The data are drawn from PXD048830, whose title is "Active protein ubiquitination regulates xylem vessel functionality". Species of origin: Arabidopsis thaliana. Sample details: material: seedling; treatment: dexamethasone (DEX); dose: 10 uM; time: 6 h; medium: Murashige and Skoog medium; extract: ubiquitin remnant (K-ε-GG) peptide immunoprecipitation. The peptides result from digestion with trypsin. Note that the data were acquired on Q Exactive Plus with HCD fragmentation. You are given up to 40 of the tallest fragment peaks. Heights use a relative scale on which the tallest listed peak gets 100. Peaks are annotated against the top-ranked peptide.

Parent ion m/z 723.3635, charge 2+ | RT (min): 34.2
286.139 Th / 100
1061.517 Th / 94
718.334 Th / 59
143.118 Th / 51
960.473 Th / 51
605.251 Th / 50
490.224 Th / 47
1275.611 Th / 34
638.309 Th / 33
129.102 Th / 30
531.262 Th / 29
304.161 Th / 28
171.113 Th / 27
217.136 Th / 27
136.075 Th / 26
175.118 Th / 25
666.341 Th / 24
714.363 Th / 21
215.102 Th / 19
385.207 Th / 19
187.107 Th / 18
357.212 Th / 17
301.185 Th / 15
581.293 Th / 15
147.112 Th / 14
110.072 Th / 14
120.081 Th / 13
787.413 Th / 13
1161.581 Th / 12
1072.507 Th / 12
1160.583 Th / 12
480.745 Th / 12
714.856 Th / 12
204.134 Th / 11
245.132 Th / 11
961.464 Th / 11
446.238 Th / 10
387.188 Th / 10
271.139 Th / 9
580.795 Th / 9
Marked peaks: y1 +R 175.118, y2 +E 304.161, y4 +GE 490.224, y5 +D 605.251, y6 +L 718.334, y7 +K(gg) 960.473, y8 +T 1061.517, y8++ 531.262, y9 +V 1160.583, y9++ 580.795, y10 +D 1275.611, y10++ 638.309, b2 +AV 171.113, b3 +D 286.139, b4 +V 385.207, a2 143.118, a4 357.212, precursor-H2O++ 714.363, precursor-NH3++ 714.856, int(VD-CO) 187.107, int(VD) 215.102, y9 13C 1161.581
Candidate: AVDVTK(gg)LDGEER (near certain, 99%)
Modifications: a diglycine remnant of ubiquitin on K6 | Formula: C59H100N18O24 | Precursor error: -2.3 ppm | Backbone bonds with an ion: 9 of 11